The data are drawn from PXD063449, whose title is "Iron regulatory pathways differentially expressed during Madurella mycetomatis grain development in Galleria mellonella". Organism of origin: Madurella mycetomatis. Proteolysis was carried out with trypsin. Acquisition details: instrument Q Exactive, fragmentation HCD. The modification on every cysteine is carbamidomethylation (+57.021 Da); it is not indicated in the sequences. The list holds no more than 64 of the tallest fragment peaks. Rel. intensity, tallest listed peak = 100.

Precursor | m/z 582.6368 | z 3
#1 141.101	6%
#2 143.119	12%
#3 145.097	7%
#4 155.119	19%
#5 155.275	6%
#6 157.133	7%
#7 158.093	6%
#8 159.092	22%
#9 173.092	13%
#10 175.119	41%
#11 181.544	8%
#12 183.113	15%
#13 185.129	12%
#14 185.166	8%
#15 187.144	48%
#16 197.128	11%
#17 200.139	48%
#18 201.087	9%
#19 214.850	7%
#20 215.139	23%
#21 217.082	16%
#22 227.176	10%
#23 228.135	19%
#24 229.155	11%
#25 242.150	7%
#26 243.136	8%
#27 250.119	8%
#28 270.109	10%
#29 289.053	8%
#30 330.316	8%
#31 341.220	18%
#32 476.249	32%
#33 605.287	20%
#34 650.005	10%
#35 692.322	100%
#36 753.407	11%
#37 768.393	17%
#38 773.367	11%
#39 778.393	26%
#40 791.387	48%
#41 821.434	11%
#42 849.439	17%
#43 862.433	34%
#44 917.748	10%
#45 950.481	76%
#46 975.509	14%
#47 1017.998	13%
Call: NLLTAEELAVSETAER
ID confidence: high
Alternatives: nothing close
Formula: C73H124N20O29; Precursor error: +2.4 ppm; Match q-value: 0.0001; Source protein: glutaryl-CoA dehydrogenase (ETF) (MMYC01_206174, A0A175VYC7); Location: 50-65
Assigned peaks:
145.097,internal TA-CO
157.133,internal LA-CO
158.093,y(1)-NH3
173.092,internal TA
175.119,y(1)
185.129,internal LA
187.144,internal LT-CO
197.128,internal LT-H2O
200.139,a(2)
201.087,internal AE
215.139,internal LT
217.082,internal SE
227.176,internal LL
228.135,b(2)
243.136,internal EL
341.220,b(3)
476.249,y(4)
605.287,y(5)
692.322,y(6)
773.367,y(7)-H2O
791.387,y(7)
862.433,y(8)
975.509,y(9)